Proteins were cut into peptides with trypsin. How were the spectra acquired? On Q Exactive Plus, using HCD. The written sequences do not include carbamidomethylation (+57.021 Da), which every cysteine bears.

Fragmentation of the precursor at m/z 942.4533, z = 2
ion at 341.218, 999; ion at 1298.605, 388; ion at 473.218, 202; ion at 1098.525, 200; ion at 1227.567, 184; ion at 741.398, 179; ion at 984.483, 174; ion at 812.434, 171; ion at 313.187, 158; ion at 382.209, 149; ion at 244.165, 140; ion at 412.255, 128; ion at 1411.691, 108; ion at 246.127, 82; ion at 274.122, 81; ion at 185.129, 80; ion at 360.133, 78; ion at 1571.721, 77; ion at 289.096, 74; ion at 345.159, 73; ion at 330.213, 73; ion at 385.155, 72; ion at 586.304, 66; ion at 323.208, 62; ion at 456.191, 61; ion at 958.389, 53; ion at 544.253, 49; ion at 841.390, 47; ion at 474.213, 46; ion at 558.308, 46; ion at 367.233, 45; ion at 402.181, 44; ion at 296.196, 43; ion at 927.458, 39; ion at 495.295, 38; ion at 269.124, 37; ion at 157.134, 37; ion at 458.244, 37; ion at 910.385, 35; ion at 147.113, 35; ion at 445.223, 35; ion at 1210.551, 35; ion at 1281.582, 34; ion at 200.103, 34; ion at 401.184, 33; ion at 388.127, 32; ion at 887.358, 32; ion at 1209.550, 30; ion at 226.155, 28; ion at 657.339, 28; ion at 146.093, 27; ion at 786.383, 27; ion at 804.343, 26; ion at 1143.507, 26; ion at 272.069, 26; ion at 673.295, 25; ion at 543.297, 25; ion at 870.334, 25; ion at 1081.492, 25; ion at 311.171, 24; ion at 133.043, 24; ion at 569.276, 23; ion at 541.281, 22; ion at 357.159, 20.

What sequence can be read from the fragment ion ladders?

A neutral mass of 1882.892 Da follows from the precursor at m/z 942.4533 with charge 2+.

y series, C-terminal residue first, counted from water plus a proton (19.018):
y1 147.113: +128.095 = K
y2 244.165: +97.052 = P
y3 341.218: +97.053 = P
y4 412.255: +71.037 = A
y5 543.297: +131.042 = M
y7 741.398: +198.101 = a mass that would fit P + T
y8 812.434: +71.036 = A
y9 927.458: +115.024 = D
y10 984.483: +57.025 = G
y11 1098.525: +114.042 = N
y12 1227.567: +129.042 = E
y13 1298.605: +71.038 = A
y14 1411.691: +113.086 = L/I
y15 1571.721: +160.030 = C(+57.02)
Going from the last y ion to the whole peptide (MH+): 312.18 = unidentified residues

b ladder, read from the N-terminal end, beginning with a proton (1.007):
b2 185.129: +184.122 = a mass that would fit A + L/I
b3 313.187: +128.058 = Q
b4 473.218: +160.031 = C(+57.02)
b5 586.304: +113.086 = L/I
b6 657.339: +71.035 = A
b7 786.383: +129.044 = E
b? 1143.507: +357.124 = unidentified residues

Putting the steps together: <gap 184.122>QCLAENGDA<gap 198.101>MAPPK. This is not a full sequence. L = Leu or Ile.

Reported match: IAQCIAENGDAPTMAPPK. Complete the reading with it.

The gap of 184.122 is IA, calculated 184.121.
The gap of 198.101 is PT, calculated 198.100.
The peptide's calculated mass is 1882.892 Da.

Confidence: 0.99
Fragment matches: [(133.04, "imm(C(cam))"), (147.11, "y1"), (157.13, "a2"), (185.13, "b2"), (200.10, "internal AQ"), (226.16, "y2-H2O"), (244.17, "y2"), (246.13, "internal CI-CO"), (274.12, "internal CI"), (289.10, "internal QC"), (313.19, "b3"), (323.21, "y3-H2O"), (341.22, "y3"), (345.16, "internal CIA"), (360.13, "internal AQC"), (401.18, "internal APTM"), (402.18, "internal QCI"), (412.26, "y4"), (445.22, "a4"), (456.19, "b4-NH3"), (473.22, "b4"), (543.30, "y5"), (558.31, "a5"), (569.28, "b5-NH3"), (586.30, "b5"), (657.34, "b6"), (741.40, "y7"), (786.38, "b7"), (812.43, "y8"), (841.39, "y16-H2O++"), (927.46, "y9"), (984.48, "y10"), (1081.49, "y11-NH3"), (1098.53, "y11"), (1143.51, "b11"), (1209.55, "y12-H2O"), (1210.55, "y12-NH3"), (1227.57, "y12"), (1281.58, "y13-NH3"), (1298.61, "y13"), (1411.69, "y14"), (1571.72, "y15")]